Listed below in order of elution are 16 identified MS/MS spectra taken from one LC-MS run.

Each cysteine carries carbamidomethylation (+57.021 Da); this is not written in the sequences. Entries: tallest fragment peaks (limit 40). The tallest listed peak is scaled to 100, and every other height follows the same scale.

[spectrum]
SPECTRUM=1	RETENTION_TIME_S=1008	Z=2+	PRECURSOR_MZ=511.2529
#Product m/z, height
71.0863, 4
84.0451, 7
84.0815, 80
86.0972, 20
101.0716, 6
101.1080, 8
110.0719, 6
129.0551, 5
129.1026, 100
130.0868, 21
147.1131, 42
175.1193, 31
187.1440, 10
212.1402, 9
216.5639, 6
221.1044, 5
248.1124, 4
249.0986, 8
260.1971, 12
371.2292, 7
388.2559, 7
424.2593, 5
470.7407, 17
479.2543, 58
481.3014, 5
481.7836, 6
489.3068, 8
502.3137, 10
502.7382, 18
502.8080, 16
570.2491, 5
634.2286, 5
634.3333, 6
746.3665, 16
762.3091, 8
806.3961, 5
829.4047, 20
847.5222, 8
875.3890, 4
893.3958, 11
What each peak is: Imm-E-H2O at 84.05 | Imm-K-NH3 at 84.08 | Imm-L/I at 86.10 | Imm-Q at 101.07 | a(1) at 101.11 | y(1)-H2O at 129.10 | y(1)-NH3 at 130.09 | y(1) at 147.11 | b(2)-CH4SO at 212.14 | y(2) at 260.20 | y(3)-NH3 at 371.23 | y(3) at 388.26 | p-CH4SO++ at 479.25 | p-NH3++ at 502.74 | b(5)-CH4SO at 570.25 | y(6) at 746.37 | b(6) at 762.31 | y(7)-CH4SO at 829.40 | b(7) at 875.39 | y(7) at 893.40
Possible identities:
  KM[+15.9949]NEDQLK (very strong)
Precursor error: +0.2 ppm
Neutral mass: 1020.491 Da

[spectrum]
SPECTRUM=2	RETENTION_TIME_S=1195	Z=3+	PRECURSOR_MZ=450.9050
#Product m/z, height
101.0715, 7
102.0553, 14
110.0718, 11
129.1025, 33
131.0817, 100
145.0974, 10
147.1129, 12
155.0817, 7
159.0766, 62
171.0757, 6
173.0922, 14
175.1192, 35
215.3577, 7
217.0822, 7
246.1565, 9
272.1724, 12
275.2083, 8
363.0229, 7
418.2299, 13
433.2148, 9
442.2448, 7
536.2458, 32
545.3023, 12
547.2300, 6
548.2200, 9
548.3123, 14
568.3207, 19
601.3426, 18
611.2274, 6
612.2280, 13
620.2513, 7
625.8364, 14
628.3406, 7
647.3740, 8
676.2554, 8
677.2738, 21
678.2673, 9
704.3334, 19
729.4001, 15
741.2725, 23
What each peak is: y(1)-H2O at 129.10 | y(1) at 147.11 | y(2) at 275.21 | b(4) at 536.25 | y(6) at 647.37 | b(6) at 704.33
Possible identities:
  RYTDPAVASDKK (strong)
Precursor error: -0.6 ppm
Neutral mass: 1349.693 Da

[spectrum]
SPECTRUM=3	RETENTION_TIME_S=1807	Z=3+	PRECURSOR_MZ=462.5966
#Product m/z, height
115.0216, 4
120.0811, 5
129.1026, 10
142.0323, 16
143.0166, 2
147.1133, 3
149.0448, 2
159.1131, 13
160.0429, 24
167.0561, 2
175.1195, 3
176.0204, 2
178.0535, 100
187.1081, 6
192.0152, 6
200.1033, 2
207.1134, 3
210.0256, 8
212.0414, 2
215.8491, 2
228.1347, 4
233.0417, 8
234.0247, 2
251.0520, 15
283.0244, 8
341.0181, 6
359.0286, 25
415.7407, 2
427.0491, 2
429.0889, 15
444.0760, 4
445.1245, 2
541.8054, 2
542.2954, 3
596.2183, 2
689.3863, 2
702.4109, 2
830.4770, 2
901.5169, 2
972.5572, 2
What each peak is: y(1)-H2O at 129.10 | y(1) at 147.11 | a(2) at 159.11 | b(2) at 187.11 | y(9)++ at 415.74 | y(12)-H2O++ at 541.81 | y(12)-NH3++ at 542.30 | y(7) at 702.41 | y(9) at 830.48 | y(10) at 901.52 | y(11) at 972.56
Possible identities:
  SVVQAAGAGDAKALK (strong)
Precursor error: +0.4 ppm
Neutral mass: 1384.768 Da

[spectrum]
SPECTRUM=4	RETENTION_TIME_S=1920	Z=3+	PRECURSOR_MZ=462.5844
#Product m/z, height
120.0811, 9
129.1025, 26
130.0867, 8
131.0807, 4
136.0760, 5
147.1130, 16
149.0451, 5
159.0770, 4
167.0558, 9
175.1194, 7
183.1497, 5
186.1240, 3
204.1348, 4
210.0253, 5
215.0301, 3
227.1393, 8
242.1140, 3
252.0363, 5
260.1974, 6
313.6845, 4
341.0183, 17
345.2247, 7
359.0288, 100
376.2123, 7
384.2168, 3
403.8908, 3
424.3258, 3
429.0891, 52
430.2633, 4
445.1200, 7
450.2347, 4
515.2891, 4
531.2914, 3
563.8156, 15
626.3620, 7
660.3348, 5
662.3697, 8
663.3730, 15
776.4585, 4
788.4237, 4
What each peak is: a(2) at 131.08 | b(2) at 159.08 | y(1) at 175.12 | b(3)-H2O at 242.11 | y(3) at 345.22 | y(10)+++ at 376.21 | y(8)-NH3++ at 450.23 | y(9)++ at 515.29 | y(5) at 531.29 | y(10)++ at 563.82 | y(6) at 660.33 | y(7) at 788.42
Possible identities:
  ASTPLQKEADGIR (strong)
Precursor error: +0.2 ppm
Neutral mass: 1384.731 Da

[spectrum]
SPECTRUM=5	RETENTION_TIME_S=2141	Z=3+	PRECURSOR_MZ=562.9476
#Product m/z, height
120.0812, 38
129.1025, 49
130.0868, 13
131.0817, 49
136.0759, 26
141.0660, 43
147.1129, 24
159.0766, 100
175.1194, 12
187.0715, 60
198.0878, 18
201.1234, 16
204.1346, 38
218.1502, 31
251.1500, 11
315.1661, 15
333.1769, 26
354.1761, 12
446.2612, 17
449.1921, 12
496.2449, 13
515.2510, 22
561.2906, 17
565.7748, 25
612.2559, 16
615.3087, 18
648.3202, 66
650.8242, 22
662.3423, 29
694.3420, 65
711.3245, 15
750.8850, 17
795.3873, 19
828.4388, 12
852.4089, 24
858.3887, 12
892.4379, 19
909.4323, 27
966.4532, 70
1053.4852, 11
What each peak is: Imm-F at 120.08 | y(1)-H2O at 129.10 | y(1)-NH3 at 130.09 | y(1) at 147.11 | a(2) at 159.08 | b(2) at 187.07 | y(2)-NH3 at 201.12 | y(2) at 218.15 | y(9)++ at 515.25 | y(10)++ at 565.77 | y(11)++ at 615.31 | y(12)++ at 650.82 | y(13)-CH4SO++ at 662.34 | y(13)++ at 694.34 | y(14)++ at 750.89 | y(8)-CH4SO at 828.44 | y(8) at 892.44
Possible identities:
  GEISAVTHFM[+15.9949]TAAHAK (very strong)
Precursor error: +0.8 ppm
Neutral mass: 1685.821 Da
Likely also present: ASGGGFSDIEGK, 2+, precursor 562.76. Ions: y(2) at 204.13 | y(3) at 333.18 | y(4) at 446.26 | y(5) at 561.29 | y(6) at 648.32 | y(7) at 795.39 | y(8) at 852.41 | y(9) at 909.43 | y(10) at 966.45 | y(11) at 1053.49

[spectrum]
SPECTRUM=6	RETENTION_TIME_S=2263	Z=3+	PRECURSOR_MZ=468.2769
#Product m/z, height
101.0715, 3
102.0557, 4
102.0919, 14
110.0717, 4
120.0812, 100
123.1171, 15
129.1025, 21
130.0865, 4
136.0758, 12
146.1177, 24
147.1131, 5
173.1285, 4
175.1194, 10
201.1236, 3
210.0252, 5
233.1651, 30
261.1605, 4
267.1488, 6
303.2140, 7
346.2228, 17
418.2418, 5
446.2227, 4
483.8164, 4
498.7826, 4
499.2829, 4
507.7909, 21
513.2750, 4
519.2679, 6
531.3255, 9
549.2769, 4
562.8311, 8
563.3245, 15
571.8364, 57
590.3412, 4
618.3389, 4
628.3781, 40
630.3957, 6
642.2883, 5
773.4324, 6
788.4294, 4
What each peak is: Imm-Q at 101.07 | Imm-E at 102.06 | Imm-F at 120.08 | y(1)-H2O at 129.10 | y(1)-NH3 at 130.09 | y(1) at 147.11 | a(2) at 233.17 | b(2) at 261.16 | y(2) at 303.21 | y(3) at 418.24 | QRVE internal at 513.28 | y(4) at 531.33 | y(9)-H2O++ at 562.83 | y(9)-NH3++ at 563.32 | y(9)++ at 571.84 | y(10)++ at 628.38 | y(5) at 630.40 | b(6) at 773.43
Possible identities:
  FLQRVEVLDRK (very strong)
Precursor error: -0.3 ppm
Neutral mass: 1401.809 Da

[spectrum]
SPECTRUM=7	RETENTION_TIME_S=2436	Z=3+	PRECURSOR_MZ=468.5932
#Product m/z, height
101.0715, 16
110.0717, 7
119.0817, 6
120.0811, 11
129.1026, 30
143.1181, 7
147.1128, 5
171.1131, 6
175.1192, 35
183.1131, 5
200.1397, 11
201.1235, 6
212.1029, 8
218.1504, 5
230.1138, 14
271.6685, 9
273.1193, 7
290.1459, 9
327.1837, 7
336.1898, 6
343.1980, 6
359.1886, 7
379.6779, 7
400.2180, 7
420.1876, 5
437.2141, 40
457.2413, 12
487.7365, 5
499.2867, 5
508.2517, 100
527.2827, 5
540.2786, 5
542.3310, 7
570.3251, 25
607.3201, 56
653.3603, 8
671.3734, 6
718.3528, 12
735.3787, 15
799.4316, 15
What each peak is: Imm-H at 110.07 | y(1)-H2O at 129.10 | y(1) at 147.11 | a(2) at 201.12 | y(2) at 218.15 | b(9)++ at 487.74
Possible identities:
  DLHSEHIAALVAK (strong)
Precursor error: +0.6 ppm
Neutral mass: 1402.758 Da
Likely also present: AKEAGITQVAFDR, 3+, precursor 469.25. Ions: y(1) at 175.12 | b(2) at 200.14 | y(2) at 290.15 | b(4) at 400.22 | y(3) at 437.21 | b(5) at 457.24 | y(4) at 508.25 | b(6) at 570.33 | y(5) at 607.32 | b(7) at 671.37 | y(6) at 735.38 | b(8) at 799.43

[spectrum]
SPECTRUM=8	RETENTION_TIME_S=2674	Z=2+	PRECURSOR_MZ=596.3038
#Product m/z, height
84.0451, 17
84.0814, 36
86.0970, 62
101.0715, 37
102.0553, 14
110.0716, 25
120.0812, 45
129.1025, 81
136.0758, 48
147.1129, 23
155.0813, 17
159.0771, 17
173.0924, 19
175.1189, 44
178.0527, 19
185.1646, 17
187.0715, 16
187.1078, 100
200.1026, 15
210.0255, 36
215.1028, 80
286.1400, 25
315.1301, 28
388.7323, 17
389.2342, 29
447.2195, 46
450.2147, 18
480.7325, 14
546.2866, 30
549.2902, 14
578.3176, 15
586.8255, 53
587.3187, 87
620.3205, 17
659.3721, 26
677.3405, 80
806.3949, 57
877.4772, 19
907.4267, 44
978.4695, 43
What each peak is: Imm-Q-NH3 at 84.05 | Imm-K-NH3 at 84.08 | Imm-L/I at 86.10 | Imm-Q at 101.07 | Imm-F at 120.08 | y(1)-H2O at 129.10 | y(1) at 147.11 | a(2) at 159.08 | b(2) at 187.07 | b(3) at 315.13 | y(4) at 447.22 | y(5) at 546.29 | y(6) at 659.37 | y(8) at 877.48
Possible identities:
  ADQAFLVGQDK (very strong)
Precursor error: -0.1 ppm
Neutral mass: 1190.593 Da
Likely also present: DVATEGGLSGMR, 2+, precursor 596.78. Ions: y(1) at 175.12 | b(2) at 215.10 | b(3) at 286.14 | y(4) at 450.21 | y(6) at 620.32 | y(7) at 677.34 | y(9) at 907.43 | y(10) at 978.47

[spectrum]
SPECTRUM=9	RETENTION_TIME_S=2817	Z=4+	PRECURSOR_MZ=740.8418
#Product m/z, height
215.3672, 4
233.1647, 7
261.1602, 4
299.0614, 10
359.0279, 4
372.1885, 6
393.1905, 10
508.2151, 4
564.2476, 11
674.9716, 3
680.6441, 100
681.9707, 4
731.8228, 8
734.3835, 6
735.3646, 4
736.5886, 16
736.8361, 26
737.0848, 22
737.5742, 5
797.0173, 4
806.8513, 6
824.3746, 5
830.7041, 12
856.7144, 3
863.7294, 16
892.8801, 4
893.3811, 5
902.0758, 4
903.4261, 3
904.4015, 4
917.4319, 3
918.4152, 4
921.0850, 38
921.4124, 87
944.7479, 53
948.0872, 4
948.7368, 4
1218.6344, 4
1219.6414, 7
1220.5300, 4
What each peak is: b(4) at 372.19 | y(3) at 393.19 | y(4) at 508.22 | y(9)++ at 564.25 | y(18)+++ at 680.64 | b(7) at 735.36 | p-NH3++++ at 736.59 | p-NH3++++ isotope at 736.84 | p-NH3++++ 2nd isotope at 737.08 | y(21)+++ at 797.02 | y(14)++ at 806.85 | y(22)+++ at 830.70 | b(24)+++ at 856.71 | y(23)+++ at 863.73 | y(16)++ at 892.88 | y(7) at 893.38 | y(24)+++ at 902.08 | b(9)-H2O at 903.43 | b(9)-NH3 at 904.40 | b(18)++ at 917.43 | y(25)+++ at 921.09 | y(25)+++ isotope at 921.41 | y(26)+++ at 944.75
Possible identities:
  KAGDVTYADVRGDEGVAEFSNRDDMSR (very strong)
Precursor error: +0.5 ppm
Neutral mass: 2959.338 Da

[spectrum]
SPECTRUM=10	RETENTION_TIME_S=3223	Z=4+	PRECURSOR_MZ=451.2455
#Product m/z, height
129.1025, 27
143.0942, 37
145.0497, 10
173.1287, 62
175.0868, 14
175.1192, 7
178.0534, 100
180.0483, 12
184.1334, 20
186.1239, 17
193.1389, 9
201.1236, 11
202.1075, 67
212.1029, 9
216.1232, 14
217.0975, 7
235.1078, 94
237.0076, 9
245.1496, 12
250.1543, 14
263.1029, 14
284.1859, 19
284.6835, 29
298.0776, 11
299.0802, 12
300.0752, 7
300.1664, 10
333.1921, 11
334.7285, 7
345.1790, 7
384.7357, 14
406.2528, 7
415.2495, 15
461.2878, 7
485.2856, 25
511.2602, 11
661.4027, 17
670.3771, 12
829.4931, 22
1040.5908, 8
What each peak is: y(1)-H2O at 129.10 | a(2) at 235.11 | b(2) at 263.10 | GKN internal at 300.17 | y(2) at 333.19 | y(7)++ at 415.25 | y(3) at 461.29 | y(5) at 661.40 | y(12)++ at 670.38 | y(7) at 829.49 | y(9) at 1040.59
Possible identities:
  DFSIGKNPNPASIKWK (strong)
Precursor error: +0.3 ppm
Neutral mass: 1800.953 Da

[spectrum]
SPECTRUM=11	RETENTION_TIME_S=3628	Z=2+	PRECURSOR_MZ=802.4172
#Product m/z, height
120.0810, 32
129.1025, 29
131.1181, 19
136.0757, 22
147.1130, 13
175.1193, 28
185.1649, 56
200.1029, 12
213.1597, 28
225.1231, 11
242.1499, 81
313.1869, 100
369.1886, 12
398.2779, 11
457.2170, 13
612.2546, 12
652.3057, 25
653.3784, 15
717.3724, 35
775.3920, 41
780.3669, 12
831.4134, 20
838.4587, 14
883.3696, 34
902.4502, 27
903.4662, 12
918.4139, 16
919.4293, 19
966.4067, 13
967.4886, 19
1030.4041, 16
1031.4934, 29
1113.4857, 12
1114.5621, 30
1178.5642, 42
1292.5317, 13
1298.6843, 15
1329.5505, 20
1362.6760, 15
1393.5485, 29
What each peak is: Imm-F at 120.08 | y(1) at 175.12 | QA internal at 200.10 | b(2)-NH3 at 225.12 | b(2) at 242.15 | b(3) at 313.19 | y(6) at 717.37 | y(7) at 831.41 | y(8) at 902.45 | b(9)-NH3 at 967.49 | y(9) at 1031.49 | y(10)-CH4SO at 1114.56 | y(10) at 1178.56 | y(12)-CH4SO at 1298.68 | y(12) at 1362.68
Possible identities:
  LQAIFEANPVM[+15.9949]QAR (very strong)
Precursor error: +0.6 ppm
Neutral mass: 1602.820 Da

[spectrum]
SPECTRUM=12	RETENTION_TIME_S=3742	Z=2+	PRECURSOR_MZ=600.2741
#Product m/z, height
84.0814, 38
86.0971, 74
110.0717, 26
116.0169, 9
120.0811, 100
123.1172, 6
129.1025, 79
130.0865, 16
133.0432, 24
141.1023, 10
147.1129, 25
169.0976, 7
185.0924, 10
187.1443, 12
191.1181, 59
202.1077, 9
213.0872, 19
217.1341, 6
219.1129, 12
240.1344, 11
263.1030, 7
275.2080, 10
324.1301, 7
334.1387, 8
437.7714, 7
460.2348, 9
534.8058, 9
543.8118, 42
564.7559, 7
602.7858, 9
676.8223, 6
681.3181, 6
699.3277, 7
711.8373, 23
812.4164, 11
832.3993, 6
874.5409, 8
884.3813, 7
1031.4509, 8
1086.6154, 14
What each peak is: Imm-K-NH3 at 84.08 | Imm-F at 120.08 | y(1)-H2O at 129.10 | y(1)-NH3 at 130.09 | a(2) at 141.10 | y(1) at 147.11 | b(2) at 169.10 | FEG internal at 334.14 | y(10)++ at 564.76 | y(8) at 884.38 | y(9) at 1031.45
Possible identities:
  APFDMFEGGTK (strong)
Precursor error: +0.7 ppm
Neutral mass: 1198.534 Da

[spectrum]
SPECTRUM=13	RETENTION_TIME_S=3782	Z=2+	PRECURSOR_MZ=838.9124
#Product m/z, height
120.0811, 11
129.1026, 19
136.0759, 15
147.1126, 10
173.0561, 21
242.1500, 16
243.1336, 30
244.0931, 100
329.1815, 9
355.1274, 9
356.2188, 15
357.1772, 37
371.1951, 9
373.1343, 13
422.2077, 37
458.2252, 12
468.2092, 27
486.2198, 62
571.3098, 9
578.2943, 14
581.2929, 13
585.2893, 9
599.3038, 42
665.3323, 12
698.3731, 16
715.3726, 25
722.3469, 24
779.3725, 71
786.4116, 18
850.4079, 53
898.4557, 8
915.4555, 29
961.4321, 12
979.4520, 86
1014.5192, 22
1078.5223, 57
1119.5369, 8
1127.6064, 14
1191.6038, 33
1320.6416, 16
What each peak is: y(1)-H2O at 129.10 | y(1) at 147.11 | b(2) at 173.06 | GAL internal at 242.15 | LE internal at 243.13 | b(3) at 244.09 | a(4) at 329.18 | LEL internal at 356.22 | b(4) at 357.18 | GALE internal at 371.20 | y(3) at 422.21 | a(5) at 458.23 | b(5)-H2O at 468.21 | b(5) at 486.22 | a(6) at 571.31 | y(5) at 578.29 | b(6)-H2O at 581.29 | b(6) at 599.30 | y(6) at 665.33 | b(7) at 698.37 | y(8)-CH4SO at 715.37 | y(7) at 722.35 | y(8) at 779.37 | y(9)-CH4SO at 786.41 | y(9) at 850.41 | b(9) at 898.46 | y(10)-CH4SO at 915.46 | y(10) at 979.45 | y(11)-CH4SO at 1014.52 | y(11) at 1078.52 | y(12)-CH4SO at 1127.61 | y(12) at 1191.60 | y(13) at 1320.64
Possible identities:
  DGALELVEAGGSGVM[+15.9949]QK (very strong)
Precursor error: +0.9 ppm
Neutral mass: 1675.810 Da

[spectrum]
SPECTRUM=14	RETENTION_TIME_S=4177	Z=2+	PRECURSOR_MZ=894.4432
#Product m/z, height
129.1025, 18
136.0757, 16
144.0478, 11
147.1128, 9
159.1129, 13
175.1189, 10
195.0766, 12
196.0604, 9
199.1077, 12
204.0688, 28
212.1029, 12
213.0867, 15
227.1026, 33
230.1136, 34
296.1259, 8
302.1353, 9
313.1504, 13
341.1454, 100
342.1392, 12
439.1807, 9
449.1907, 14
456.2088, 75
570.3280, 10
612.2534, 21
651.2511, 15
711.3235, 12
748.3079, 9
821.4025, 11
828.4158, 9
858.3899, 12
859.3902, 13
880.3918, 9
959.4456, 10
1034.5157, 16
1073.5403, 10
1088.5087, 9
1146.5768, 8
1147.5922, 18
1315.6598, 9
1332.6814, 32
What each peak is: Imm-Y at 136.08 | a(2) at 159.11 | PE-CO internal at 199.11 | y(2)-H2O at 212.10 | y(2)-NH3 at 213.09 | PE internal at 227.10 | y(2) at 230.11 | b(3) at 302.14 | y(3)-H2O at 341.15 | y(4)-NH3 at 439.18 | y(4) at 456.21 | b(7) at 821.40 | b(10) at 1034.52 | b(11) at 1147.59 | b(13)-NH3 at 1315.66 | b(13) at 1332.68
Possible identities:
  SVDYKDLGGVLGQPENP (strong)
Precursor error: -1.1 ppm
Neutral mass: 1786.872 Da

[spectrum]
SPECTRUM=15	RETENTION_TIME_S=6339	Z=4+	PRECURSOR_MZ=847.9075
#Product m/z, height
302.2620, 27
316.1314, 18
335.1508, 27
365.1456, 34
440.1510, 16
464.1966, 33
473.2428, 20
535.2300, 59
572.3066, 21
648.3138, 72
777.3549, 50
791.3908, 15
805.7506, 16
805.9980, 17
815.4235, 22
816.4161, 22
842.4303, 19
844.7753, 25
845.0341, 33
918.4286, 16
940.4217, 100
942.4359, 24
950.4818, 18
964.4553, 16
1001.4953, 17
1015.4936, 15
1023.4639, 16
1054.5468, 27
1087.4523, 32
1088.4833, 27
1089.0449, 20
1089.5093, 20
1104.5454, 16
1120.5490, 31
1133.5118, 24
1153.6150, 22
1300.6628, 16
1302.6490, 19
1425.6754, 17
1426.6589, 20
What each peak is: WE internal at 316.13 | y(2) at 335.15 | b(3) at 365.15 | M[+15.9949]YE internal at 440.15 | y(3) at 464.20 | PLFD internal at 473.24 | y(4) at 535.23 | PLFDV internal at 572.31 | y(5) at 648.31 | y(6) at 777.35 | y(7) at 940.42 | y(8)-CH4SO at 1023.46 | y(8) at 1087.45 | y(19)++ at 1120.55 | y(12) at 1425.68
Possible identities:
  NSYWELWGLPLFDVKDPAAVM[+15.9949]YELAECR (strong)
Precursor error: +1.9 ppm
Neutral mass: 3387.601 Da

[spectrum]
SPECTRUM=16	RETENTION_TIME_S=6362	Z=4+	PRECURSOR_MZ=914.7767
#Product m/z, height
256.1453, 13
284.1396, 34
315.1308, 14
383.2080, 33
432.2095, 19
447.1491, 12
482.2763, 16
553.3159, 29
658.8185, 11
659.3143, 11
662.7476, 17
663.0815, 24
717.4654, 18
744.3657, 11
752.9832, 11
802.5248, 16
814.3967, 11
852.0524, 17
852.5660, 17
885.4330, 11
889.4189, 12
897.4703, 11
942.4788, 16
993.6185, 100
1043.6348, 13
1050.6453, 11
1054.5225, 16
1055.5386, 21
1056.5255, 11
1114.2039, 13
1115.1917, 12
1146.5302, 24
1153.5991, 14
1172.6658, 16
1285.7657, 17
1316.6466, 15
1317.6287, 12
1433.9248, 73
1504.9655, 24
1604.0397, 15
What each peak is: PW-CO internal at 256.15 | PW internal at 284.14 | b(4)-H2O at 315.13 | PWV internal at 383.21 | b(5) at 432.21 | PWVV internal at 482.28 | PWVVA internal at 553.32 | y(19)+++ at 662.75 | y(19)+++ isotope at 663.08 | y(14)++ at 717.47 | y(15)++ at 752.98 | y(16)++ at 802.52 | y(17)++ at 852.05 | y(19)++ at 993.62 | b(13) at 1146.53 | b(15) at 1316.65 | y(14) at 1433.92 | y(15) at 1504.97 | y(16) at 1604.04
Possible identities:
  SSSAVATGEVAEGVALGALPWVVAPVVALAALRPVISK (strong)
Precursor error: +1.8 ppm
Neutral mass: 3655.078 Da

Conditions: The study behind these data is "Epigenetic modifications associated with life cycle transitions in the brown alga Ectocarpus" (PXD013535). Species: Ectocarpus siliculosus. Experimental condition: strain: Ec32; material: histones from isolated nuclei; extract: acid-extracted histones, SDS-PAGE gel band, protease digest. Proteins were proteolysed with trypsin. How were the spectra acquired? On Q Exactive HF-X, using HCD.